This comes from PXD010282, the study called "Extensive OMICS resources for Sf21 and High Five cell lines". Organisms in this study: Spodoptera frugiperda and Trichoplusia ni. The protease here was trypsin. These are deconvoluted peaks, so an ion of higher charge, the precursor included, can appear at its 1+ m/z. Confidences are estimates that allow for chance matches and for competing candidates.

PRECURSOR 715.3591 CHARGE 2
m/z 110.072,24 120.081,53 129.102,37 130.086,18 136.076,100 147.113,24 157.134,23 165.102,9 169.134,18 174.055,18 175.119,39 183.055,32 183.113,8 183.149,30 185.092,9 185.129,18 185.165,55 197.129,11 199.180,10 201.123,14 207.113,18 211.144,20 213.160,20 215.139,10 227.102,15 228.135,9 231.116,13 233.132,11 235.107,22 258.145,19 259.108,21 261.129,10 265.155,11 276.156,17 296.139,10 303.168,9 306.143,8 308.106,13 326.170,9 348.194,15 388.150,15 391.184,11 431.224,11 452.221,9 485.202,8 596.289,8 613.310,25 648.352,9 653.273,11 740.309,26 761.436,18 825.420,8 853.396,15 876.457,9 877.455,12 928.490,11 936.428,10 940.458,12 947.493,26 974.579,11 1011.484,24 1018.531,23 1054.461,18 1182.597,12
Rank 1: ALYAADIM[+15.9949]LSW[+3.9949]R
Est. probability: 70%
Could also be: anything else (confidence 30%)
Measured neutral mass: 1428.704 Da
Labelled peaks:
  136.08 imm. Y
  157.13 a2
  175.12 y1
  185.13 b2
  306.14 internal YAA
  348.19 b3
  452.22 y3
  648.35 y5-64
  761.44 y6-64
  825.42 y6
  876.46 y7-64
  940.46 y7
  947.49 y8-64
  1011.48 y8
  1018.53 y9-64